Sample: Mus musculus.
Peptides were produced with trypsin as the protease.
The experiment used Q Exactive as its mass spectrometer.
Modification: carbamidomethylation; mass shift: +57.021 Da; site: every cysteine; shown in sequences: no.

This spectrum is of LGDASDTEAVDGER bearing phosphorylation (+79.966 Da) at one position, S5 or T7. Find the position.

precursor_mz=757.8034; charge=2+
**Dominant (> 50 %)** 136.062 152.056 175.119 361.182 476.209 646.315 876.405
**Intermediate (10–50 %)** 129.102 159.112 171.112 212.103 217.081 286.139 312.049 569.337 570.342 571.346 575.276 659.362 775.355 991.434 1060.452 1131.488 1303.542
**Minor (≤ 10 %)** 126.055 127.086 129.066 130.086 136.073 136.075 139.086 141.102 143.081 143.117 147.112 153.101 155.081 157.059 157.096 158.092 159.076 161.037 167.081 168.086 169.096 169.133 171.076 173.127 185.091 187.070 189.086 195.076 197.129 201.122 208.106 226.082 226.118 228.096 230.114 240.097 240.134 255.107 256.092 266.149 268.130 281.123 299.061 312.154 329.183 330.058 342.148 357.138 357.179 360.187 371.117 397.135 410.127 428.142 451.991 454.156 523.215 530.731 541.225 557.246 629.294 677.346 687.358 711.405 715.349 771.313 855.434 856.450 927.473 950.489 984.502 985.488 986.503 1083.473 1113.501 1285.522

Placement on S5 fits y8 at 876.405 and y9 at 991.434; placement on T7 does not. The modified site is S5, giving LGDAS(ph)DTEAVDGER.

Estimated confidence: high, 99%
Peak assignments:
  361.182 y3
  646.315 y6
  876.405 y8
  476.209 y4
  175.119 y1
  286.139 b3
  575.276 y5
  775.355 y7
  1060.452 y10-98
  1131.488 y11-98
  171.112 b2
  991.434 y9
  217.081 int. DT
  1303.542 y13-98
  158.092 y1-17
  329.183 a4
  189.086 int. DT-28
  530.731 y10-98^2
  159.076 int. DA-28
  143.117 a2
  541.225 b6-98
  187.070 int. DA
  153.101 b2-18
  771.313 b8-98
  268.130 b3-18
  357.179 b4
  629.294 y6-17